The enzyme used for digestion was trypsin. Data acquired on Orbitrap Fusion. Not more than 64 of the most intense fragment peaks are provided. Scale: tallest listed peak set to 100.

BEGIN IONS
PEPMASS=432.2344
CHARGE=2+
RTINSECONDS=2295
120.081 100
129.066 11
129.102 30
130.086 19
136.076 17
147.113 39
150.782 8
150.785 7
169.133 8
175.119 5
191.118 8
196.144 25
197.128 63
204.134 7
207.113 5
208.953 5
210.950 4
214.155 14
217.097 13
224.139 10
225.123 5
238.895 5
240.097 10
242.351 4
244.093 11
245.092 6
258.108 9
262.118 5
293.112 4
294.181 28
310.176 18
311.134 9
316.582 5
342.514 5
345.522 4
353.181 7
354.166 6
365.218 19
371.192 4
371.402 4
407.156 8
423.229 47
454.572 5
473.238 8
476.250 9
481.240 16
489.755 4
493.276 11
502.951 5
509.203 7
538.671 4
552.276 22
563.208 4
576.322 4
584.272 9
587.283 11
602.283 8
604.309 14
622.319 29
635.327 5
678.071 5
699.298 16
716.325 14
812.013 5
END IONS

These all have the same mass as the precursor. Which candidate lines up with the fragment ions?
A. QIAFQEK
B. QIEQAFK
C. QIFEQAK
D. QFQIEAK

B, i.e. QIEQAFK.

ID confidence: 99%
Explained peaks: 120.081 = immonium F, 129.102 = y1-18, 130.086 = y1-17, 147.113 = y1, 214.155 = a2, 224.139 = b2-18, 225.123 = b2-17, 240.097 = internal EQ-18, 258.108 = internal EQ, 294.181 = y2, 353.181 = b3-18, 354.166 = b3-17, 365.218 = y3, 371.192 = b3, 423.229 = precursor-18^2, 476.250 = y4-17, 481.240 = b4-18, 493.276 = y4, 552.276 = b5-18, 604.309 = y5-18, 622.319 = y5